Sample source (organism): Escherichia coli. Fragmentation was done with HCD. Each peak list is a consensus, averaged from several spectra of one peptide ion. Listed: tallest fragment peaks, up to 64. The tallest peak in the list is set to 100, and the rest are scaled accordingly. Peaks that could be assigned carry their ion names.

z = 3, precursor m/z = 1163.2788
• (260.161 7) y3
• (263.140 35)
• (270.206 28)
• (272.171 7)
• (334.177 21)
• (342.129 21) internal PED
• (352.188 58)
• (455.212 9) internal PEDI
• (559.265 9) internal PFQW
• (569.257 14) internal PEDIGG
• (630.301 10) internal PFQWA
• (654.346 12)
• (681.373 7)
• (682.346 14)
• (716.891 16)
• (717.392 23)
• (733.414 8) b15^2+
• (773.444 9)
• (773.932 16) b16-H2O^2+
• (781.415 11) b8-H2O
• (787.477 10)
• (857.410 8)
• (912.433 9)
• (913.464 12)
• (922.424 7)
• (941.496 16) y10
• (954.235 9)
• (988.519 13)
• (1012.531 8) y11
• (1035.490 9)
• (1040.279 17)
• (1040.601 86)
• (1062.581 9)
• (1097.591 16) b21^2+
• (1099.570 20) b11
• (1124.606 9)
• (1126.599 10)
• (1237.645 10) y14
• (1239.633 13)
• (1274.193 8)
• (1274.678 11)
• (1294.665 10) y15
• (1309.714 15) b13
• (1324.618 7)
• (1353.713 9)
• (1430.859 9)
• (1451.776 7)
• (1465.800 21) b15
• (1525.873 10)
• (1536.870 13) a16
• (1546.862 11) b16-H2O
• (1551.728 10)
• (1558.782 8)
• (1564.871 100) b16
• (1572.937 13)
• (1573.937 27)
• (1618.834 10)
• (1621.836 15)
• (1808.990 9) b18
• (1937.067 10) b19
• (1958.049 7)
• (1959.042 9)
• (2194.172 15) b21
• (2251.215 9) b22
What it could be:
1. IVIDSGVDSGRPIGVVPFQWAGPGAAPEDIGGIVAA: 0.90
Formula: C158H247N41O48
Intensity explained: 39%
Backbone bonds with an ion: 11 of 35
Protein: Tol-Pal system protein TolB (tolB, P0A855)
Residues: 25-60
Residues whose order the peaks leave open: I1-R11, P12-I13, G14-V15, P17-F18, W20-A21, P23-A25, P27-I33, V34-A36